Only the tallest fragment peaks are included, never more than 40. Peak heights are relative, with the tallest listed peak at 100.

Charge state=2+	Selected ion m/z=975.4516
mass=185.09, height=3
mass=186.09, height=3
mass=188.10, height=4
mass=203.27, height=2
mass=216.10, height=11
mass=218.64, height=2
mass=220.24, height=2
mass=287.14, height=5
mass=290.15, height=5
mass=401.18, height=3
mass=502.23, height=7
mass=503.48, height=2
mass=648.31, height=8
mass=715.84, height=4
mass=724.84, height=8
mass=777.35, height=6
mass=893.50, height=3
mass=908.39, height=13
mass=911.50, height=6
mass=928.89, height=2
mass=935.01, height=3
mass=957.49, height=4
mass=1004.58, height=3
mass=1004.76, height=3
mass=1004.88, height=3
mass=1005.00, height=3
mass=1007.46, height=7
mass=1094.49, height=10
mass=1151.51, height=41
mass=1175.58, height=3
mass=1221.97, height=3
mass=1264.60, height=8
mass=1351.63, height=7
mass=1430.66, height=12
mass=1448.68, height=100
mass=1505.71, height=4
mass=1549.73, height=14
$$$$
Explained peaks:
internal PS: 185.09
internal GQ: 186.09
a2: 188.10
b2: 216.10
internal TGQ: 287.14
b4: 401.18
b5: 502.23
y6: 648.31
y14-H2O^2+: 715.84
y14^2+: 724.84
y7: 777.35
y8: 908.39
y9: 1007.46
y10: 1094.49
y11: 1151.51
y12: 1264.60
y13: 1351.63
y14-H2O: 1430.66
y14: 1448.68
y15: 1549.73
Assignment: NTGQTPSLGSVMESNNSAR
Certainty: 0.99
Next best: none found
PTMs: none; Precursor error: -1.1 ppm; Intensity explained: 84%; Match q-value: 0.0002; Order taken from the database: N1-T2, G3-Q4, S14-R19

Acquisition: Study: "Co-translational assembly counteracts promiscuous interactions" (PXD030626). The material is from Saccharomyces cerevisiae. Sample details: material: affinity pull-down eluate. The proteins underwent trypsin digestion. Instrument | Orbitrap Fusion Lumos. The software merged each recognised isotope cluster into one peak at charge 1.